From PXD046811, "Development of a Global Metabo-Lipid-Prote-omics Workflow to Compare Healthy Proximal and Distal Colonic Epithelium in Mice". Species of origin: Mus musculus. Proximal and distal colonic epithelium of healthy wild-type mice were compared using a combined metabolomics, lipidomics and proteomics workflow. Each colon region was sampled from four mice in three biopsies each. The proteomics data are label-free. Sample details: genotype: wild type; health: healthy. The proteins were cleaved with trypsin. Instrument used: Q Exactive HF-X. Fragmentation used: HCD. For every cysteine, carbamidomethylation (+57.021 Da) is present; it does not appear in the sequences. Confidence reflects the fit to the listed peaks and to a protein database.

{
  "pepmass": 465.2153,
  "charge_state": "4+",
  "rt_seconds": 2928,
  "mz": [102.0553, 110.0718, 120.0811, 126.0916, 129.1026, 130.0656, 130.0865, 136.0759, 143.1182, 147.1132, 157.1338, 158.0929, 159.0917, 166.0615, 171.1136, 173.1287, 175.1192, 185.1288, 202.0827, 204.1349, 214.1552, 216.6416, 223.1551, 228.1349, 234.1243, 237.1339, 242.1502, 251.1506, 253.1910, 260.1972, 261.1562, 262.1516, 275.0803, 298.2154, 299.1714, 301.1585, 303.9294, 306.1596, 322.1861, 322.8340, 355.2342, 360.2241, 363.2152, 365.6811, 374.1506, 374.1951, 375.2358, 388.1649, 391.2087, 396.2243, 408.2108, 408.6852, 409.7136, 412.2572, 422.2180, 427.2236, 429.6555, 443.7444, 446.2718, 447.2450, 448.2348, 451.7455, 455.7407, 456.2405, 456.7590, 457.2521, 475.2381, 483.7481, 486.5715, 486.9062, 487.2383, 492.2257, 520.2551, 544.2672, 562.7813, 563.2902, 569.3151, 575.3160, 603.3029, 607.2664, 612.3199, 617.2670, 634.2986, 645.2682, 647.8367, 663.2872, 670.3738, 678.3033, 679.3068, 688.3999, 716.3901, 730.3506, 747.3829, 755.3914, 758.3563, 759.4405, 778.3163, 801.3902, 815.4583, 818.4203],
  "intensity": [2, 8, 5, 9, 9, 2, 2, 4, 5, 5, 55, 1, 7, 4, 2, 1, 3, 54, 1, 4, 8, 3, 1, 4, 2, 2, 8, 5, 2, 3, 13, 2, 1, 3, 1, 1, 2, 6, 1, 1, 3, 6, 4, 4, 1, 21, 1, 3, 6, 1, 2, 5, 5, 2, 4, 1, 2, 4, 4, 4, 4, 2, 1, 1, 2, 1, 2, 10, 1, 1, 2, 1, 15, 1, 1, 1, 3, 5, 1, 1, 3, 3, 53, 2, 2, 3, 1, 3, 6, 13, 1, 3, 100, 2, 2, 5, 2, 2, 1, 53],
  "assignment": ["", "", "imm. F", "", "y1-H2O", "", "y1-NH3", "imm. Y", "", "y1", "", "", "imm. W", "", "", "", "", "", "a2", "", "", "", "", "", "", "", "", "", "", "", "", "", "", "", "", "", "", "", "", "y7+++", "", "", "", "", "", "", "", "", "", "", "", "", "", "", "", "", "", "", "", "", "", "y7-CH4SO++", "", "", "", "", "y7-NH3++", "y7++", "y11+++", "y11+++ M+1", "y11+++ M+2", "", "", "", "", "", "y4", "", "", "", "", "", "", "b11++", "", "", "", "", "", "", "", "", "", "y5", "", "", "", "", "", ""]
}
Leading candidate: NDGNYRGDPNWFM[+15.9949]KK
Certainty: fairly confident
Competing matches: none in contention
PTMs: oxidation on M13
Molecular formula: C81H116N24O25S
Monoisotopic mass: 1856.8264 Da
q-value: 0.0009
Organism: Mus musculus